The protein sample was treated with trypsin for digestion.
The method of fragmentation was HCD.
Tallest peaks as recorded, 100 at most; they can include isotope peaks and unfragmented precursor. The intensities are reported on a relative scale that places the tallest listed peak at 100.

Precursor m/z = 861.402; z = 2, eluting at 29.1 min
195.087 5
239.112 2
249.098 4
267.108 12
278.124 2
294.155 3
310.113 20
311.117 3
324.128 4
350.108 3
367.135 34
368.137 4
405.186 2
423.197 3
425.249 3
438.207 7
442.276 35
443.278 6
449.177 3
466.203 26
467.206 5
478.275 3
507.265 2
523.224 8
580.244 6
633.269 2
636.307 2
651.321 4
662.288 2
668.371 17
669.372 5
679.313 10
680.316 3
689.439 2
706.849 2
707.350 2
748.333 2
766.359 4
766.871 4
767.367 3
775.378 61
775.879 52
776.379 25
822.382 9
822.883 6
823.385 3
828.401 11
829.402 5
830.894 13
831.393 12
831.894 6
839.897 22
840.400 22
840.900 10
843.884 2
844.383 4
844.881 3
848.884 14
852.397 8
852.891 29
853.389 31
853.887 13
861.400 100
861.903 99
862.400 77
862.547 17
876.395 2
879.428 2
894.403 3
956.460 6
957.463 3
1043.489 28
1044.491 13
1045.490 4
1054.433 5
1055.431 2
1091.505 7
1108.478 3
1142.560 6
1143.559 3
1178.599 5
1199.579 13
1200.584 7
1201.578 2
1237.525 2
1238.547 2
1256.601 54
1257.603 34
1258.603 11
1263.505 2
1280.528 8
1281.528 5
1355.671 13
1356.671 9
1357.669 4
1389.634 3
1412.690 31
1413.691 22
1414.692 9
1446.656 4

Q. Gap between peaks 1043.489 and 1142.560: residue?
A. Spacing 99.071 -> valine (V), residue mass 99.068.

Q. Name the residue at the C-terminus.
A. Arginine (R)

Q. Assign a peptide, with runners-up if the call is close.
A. (carb)-EHGVGGVSQC(cam)PEPGLR
Match probability: 99%
Not ruled out: none found

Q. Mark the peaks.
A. 442.276 [y4] | 668.371 [y6] | 828.401 [y7] | 956.460 [y8] | 1043.489 [y9] | 1142.560 [y10] | 1199.579 [y11] | 1256.601 [y12] | 1355.671 [y13] | 1412.690 [y14] | 706.849 [y14 2+] | 775.378 [y15 2+] | 310.113 [b2] | 367.135 [b3] | 466.203 [b4] | 523.224 [b5] | 580.244 [b6] | 679.313 [b7] | 894.403 [b9] | 1054.433 [b10] | 1280.528 [b12] | 425.249 [y4-NH3] | 766.871 [y15-NH3 2+] | 748.333 [b8-H2O] | 876.395 [b9-H2O] | 1263.505 [b12-NH3] | 438.207 [a4] | 651.321 [a7] | 852.397 [prec-H2O 2+] | 852.891 [prec-NH3 2+] | 861.400 [prec 2+] | 195.087 [internal HG] | 294.155 [internal HGV] | 311.117 [b2 isotope] | 368.137 [b3 isotope] | 443.278 [y4 isotope] | 467.206 [b4 isotope] | 669.372 [y6 isotope] | 680.316 [b7 isotope] | 707.350 [y14 2+ isotope] | 767.367 [y15-NH3 2+ isotope] | 775.879 [y15 2+ isotope] | 776.379 [y15 2+ 2nd isotope] | 829.402 [y7 isotope] | 853.389 [prec-NH3 2+ isotope] | 853.887 [prec-NH3 2+ 2nd isotope] | 861.903 [prec 2+ isotope] | 862.400 [prec 2+ 2nd isotope] | 957.463 [y8 isotope] | 1044.491 [y9 isotope] | 1045.490 [y9 2nd isotope] | 1055.431 [b10 isotope] | 1143.559 [y10 isotope] | 1200.584 [y11 isotope] | 1201.578 [y11 2nd isotope] | 1257.603 [y12 isotope] | 1258.603 [y12 2nd isotope] | 1281.528 [b12 isotope] | 1356.671 [y13 isotope] | 1357.669 [y13 2nd isotope] | 1413.691 [y14 isotope] | 1414.692 [y14 2nd isotope]